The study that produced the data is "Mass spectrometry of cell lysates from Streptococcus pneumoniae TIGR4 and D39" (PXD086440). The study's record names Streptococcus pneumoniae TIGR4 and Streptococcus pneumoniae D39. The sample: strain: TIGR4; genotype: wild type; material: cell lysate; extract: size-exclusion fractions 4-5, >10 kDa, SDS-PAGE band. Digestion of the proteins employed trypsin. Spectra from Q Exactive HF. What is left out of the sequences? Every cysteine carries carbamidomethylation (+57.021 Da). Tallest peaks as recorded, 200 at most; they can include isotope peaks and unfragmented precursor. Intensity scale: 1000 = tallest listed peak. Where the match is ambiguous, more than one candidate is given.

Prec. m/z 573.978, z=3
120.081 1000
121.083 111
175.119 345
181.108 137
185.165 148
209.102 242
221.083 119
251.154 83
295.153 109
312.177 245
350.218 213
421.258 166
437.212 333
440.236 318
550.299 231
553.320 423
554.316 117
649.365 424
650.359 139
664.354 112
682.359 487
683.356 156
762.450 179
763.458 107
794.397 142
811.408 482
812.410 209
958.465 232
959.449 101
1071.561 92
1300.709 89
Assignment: VLHALDLFEELQHR
Conf.: 99%
Formula: C78H122N22O22 | Theoretical neutral mass: 1718.9104 Da | Intensity explained: 84% | Bond coverage: 10 of 13 | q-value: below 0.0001 | Taxon: Streptococcus pneumoniae | Observed mass: 1718.912 Da
Marked peaks: immonium F at 120.081; y5 at 682.359; y6 at 811.408; b6 at 649.365; y4 at 553.320; y1 at 175.119; internal-HALD at 437.212; y3 at 440.236; y2 at 312.177; internal-HA at 209.102; y7 at 958.465; b3 at 350.218; y6 13C at 812.410; b7 at 762.450; b4 at 421.258; a2 at 185.165; internal-HA-CO at 181.108; y5-H2O at 664.354; immonium F 13C at 121.083; y2-NH3 at 295.153; b7 13C at 763.458; y8 at 1071.561